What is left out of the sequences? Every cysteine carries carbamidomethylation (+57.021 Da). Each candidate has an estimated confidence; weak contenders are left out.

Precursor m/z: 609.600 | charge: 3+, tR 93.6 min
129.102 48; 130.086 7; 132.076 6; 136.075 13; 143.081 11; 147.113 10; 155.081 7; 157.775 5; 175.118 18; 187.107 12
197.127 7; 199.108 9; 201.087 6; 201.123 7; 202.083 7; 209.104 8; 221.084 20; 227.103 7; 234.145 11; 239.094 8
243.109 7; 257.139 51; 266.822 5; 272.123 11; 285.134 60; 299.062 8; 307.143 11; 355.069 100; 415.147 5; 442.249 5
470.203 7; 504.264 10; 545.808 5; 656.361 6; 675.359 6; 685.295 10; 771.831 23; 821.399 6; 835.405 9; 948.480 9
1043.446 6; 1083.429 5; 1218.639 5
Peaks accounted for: 147.113 y1, 307.143 y2, 470.203 y3, 685.295 y5, 1043.446 y8, 771.831 y12++, 285.134 b2, 129.102 y1-H2O, 130.086 y1-NH3, 257.139 a2, 136.075 imm(Y)
Candidate: HFPELCKDDSQYCK, 90%
PTMs: only the fixed ones
Monoisotopic mass: 1825.7764 Da
Explained intensity: 41%
Backbone bonds with an ion: 6 of 13
Neutral mass: 1825.778 Da
Residues whose order the peaks leave open: H1-F2, P3-C6, K7-D9, S10-Q11

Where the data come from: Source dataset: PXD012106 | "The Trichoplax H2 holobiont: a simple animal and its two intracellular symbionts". Source species: Trichoplax sp. H2. Cleavage enzyme: trypsin. Acquired on Q Exactive with HCD.